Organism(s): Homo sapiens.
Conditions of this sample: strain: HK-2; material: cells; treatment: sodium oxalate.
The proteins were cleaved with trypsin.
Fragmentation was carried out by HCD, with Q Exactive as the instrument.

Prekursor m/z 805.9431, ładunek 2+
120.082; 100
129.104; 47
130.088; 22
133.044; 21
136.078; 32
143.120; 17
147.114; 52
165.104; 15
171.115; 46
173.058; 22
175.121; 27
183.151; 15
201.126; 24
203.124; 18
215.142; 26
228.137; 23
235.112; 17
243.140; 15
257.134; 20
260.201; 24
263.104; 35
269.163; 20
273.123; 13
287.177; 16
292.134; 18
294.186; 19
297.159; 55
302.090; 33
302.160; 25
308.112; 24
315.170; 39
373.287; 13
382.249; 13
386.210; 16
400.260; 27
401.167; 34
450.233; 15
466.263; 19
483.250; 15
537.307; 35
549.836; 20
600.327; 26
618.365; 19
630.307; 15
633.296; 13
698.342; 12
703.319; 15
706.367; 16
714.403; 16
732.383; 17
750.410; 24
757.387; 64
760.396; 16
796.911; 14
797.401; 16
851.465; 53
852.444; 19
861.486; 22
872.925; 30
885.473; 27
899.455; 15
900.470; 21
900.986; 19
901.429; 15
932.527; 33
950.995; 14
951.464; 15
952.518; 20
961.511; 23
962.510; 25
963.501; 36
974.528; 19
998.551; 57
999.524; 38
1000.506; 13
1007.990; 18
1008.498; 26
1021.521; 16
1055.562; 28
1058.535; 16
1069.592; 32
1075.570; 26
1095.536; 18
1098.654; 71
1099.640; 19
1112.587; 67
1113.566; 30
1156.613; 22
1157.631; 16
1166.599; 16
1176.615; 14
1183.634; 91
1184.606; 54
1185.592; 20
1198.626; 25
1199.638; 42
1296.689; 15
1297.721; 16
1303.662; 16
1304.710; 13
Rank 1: IGGSIANFTNVAATFK (confidence 0.99)
Modified residues: none | Chemical formula: C73H115N19O22 | Monoisotopic mass: 1609.8464 Da | Mass error: +15.7 ppm | Bond coverage: 12 of 15 | Source protein: ATP-citrate synthase (ACLY, P53396) | Location: 340-355 | Organism: Homo sapiens | Measured neutral mass: 1609.872 Da | Cleavage: one end was not made by the enzyme | Residues the ladder does not order: I1-G2, N10-V11, A13-T14
Peak labels: 147.114 [y1], 294.186 [y2], 466.263 [y4], 537.307 [y5], 750.410 [y7], 851.465 [y8], 998.551 [y9], 1112.587 [y10], 1183.634 [y11], 1296.689 [y12], 171.115 [b2], 228.137 [b3], 315.170 [b4], 760.396 [b8], 129.104 [y1-H2O], 130.088 [y1-NH3], 618.365 [y6-H2O], 1095.536 [y10-NH3], 1166.599 [y11-NH3], 297.159 [b4-H2O], 1198.626 [b13-H2O], 1199.638 [b13-NH3], 143.120 [a2], 796.911 [precursor-H2O++], 386.210 [internal SIAN], 120.082 [imm F]